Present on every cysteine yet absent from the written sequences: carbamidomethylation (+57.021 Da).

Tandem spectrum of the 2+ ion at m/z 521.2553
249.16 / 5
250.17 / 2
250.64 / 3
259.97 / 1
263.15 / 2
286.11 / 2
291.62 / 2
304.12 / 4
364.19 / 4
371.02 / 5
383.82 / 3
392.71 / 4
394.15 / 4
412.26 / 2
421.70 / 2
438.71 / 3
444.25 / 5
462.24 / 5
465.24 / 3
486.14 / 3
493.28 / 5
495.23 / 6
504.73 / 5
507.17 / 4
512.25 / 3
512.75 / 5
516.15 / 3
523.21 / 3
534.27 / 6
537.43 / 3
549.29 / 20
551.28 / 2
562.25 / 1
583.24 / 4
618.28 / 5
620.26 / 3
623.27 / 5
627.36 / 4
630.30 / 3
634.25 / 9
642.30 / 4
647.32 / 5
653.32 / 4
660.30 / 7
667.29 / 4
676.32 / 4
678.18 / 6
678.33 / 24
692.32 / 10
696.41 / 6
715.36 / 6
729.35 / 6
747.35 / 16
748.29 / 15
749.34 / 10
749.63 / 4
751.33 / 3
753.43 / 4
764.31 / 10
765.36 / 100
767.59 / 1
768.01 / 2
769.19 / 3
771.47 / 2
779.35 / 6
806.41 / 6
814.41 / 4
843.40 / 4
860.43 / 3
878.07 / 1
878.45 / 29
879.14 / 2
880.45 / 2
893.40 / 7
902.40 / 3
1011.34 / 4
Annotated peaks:
m/z 549.29: y5
m/z 678.33: y6 +E
m/z 765.36: y7 +S
m/z 878.45: y8 +L
m/z 364.19: b3 +YLS
m/z 667.29: b6 +ESS
m/z 444.25: y4-H2O
m/z 747.35: y7-H2O
m/z 562.25: b5-H2O
m/z 764.31: b7-H2O
m/z 893.40: b8-NH3
m/z 249.16: a2
m/z 512.25: p-H2O^2
m/z 286.11: int(SES-H2O)
m/z 304.12: int(SES)
Best match: YLSESSDKL
Confidence: 0.99
Monoisotopic mass: 1040.5026 Da | Error: -6.3 ppm | Matched intensity: 48% | Bond coverage: 5 of 8 | Residues the ladder does not order: D7-L9

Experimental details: Enzymatic digestion was performed using trypsin. The spectra were recorded on timsTOF Pro.